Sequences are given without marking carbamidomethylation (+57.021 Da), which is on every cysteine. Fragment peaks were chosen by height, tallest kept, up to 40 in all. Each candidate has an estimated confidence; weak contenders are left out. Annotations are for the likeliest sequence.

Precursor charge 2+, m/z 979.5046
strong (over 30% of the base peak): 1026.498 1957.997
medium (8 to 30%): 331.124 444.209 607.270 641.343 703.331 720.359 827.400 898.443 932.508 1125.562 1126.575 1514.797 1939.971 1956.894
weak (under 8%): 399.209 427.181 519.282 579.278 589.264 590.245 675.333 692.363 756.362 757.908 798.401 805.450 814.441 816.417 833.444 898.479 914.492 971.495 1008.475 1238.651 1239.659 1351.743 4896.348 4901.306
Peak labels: [(331.124, "b3"), (399.209, "y3"), (427.181, "b4-NH3"), (444.209, "b4"), (519.282, "int ELYL"), (579.278, "a5"), (589.264, "b5-H2O"), (590.245, "b5-NH3"), (607.270, "b5"), (641.343, "y5"), (692.363, "a6"), (703.331, "b6-NH3"), (720.359, "b6"), (756.362, "y6"), (757.908, "y13^2+"), (805.450, "y14-H2O^2+"), (814.441, "y14^2+"), (816.417, "b7-NH3"), (827.400, "y7"), (833.444, "b7"), (898.443, "y8"), (914.492, "b8-H2O"), (932.508, "b8"), (1008.475, "y9-H2O"), (1026.498, "y9"), (1125.562, "y10"), (1126.575, "y10 isotope"), (1238.651, "y11"), (1239.659, "y11 isotope"), (1351.743, "y12"), (1514.797, "y13"), (1957.997, "prec")]
Candidate sequences:
* SNELYLLVQAADEISHR	0.99
Mods: none
Theoretical neutral mass: 1956.9905 Da
Intensity explained: 90%
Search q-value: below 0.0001
Stretches of unproven order: S1-E3, E13-I14, S15-R17

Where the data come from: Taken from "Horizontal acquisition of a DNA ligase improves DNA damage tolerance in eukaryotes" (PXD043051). Sample species: Adineta vaga. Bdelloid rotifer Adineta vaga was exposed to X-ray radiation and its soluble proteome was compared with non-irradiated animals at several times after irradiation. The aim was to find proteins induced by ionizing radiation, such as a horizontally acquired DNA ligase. Sample conditions: material: whole animal soluble protein extract. Proteolytic enzyme: trypsin. Tandem mass spectra were obtained on timsTOF Pro.